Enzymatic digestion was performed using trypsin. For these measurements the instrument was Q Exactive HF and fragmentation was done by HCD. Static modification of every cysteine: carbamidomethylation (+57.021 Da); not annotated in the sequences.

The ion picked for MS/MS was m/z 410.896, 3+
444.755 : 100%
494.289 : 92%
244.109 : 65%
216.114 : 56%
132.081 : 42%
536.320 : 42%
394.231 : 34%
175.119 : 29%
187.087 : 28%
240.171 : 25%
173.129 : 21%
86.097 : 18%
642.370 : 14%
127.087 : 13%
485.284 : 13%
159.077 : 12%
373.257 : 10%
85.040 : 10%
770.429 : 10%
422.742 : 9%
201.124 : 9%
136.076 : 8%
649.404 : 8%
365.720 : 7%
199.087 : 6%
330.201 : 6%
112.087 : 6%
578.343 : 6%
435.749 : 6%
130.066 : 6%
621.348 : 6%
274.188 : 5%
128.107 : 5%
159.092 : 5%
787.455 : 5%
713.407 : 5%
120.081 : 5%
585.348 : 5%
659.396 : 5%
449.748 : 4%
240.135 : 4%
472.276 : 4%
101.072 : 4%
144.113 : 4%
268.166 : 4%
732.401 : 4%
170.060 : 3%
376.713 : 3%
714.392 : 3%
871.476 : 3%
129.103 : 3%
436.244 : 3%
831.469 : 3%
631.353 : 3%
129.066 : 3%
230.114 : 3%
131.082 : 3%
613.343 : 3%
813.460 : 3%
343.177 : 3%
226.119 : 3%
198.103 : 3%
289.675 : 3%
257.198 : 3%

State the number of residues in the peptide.
It has 12 residues.

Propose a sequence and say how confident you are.
GWVTGAGGTLRR
ID confidence: high, 99%
Other possibilities: none in contention

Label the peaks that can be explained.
{"imm. L/I": 86.097, "int. GA-CO": 101.072, "imm. R-NH3": 112.087, "int. GA": 129.066, "int. TG-CO": 131.082, "int. TG": 159.077, "imm. W": 159.092, "int. VT-CO": 173.129, "y1": 175.119, "int. VT": 201.124, "a2": 216.114, "int. TGA": 230.114, "b2": 244.109, "y6 2+": 330.201, "b3": 343.177, "y7 2+": 365.720, "y8 2+": 394.231, "y9-H2O 2+": 435.749, "y9-NH3 2+": 436.244, "y9 2+": 444.755, "y10-H2O 2+": 485.284, "y10 2+": 494.289, "y5-NH3": 585.348, "y6-NH3": 642.370, "y6": 659.396, "y7-NH3": 713.407, "y8-NH3": 770.429, "y8": 787.455, "y9-NH3": 871.476}

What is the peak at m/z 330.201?
m/z 330.201 = y6 2+; the last 6 residues (GGTLRR), charge 2+.

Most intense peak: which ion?
What appears at m/z 444.755 is y9 2+, namely the last 9 residues (TGAGGTLRR), charge 2+.

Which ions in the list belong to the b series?
b2 and b3.